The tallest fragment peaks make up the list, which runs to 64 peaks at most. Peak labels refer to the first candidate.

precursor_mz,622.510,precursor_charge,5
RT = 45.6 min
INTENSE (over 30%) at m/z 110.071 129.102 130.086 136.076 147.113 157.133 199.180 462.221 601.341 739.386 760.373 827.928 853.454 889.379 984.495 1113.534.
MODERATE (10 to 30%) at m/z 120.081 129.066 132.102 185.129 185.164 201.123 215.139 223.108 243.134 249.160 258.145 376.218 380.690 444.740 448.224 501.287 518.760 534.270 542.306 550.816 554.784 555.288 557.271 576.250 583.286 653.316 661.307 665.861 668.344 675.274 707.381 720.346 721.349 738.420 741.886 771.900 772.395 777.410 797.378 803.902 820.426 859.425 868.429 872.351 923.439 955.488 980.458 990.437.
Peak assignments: {"147.113": "y_1", "157.133": "a_2", "129.102": "y_1-H2O", "136.076": "imm Y", "130.086": "y_1-NH3", "889.379": "y_8", "110.071": "imm H", "462.221": "b_8^2", "760.373": "b_7", "661.307": "b_6", "243.134": "internal-LE", "185.129": "b_2", "583.286": "b_10^2", "923.439": "b_8", "872.351": "y_8-NH3", "518.760": "b_9^2", "258.145": "y_2-NH3", "376.218": "y_3", "380.690": "b_7^2", "201.123": "internal-LS", "653.316": "b_12-H2O^2", "215.139": "internal-TL", "990.437": "y_9"}
Possible sequences:
#1 ALSDHHVYLEGTLLKPNMVTPGHAC[Trioxidation]TQK (confidence 0.35)
#2 another sequence or form (confidence 0.65)
Measured neutral mass: 3107.514 Da

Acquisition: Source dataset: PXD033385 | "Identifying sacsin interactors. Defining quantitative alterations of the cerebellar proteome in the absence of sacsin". The study's record names Homo sapiens and Mus musculus. Recorded for this sample: strain: C57BL/6; material: cerebellum; genotype: Sacs knockout; extract: whole tissue lysate (8 M urea); method: Orbitrap Exploris 480. Proteolysis was carried out with trypsin. Precursor fragmentation: HCD.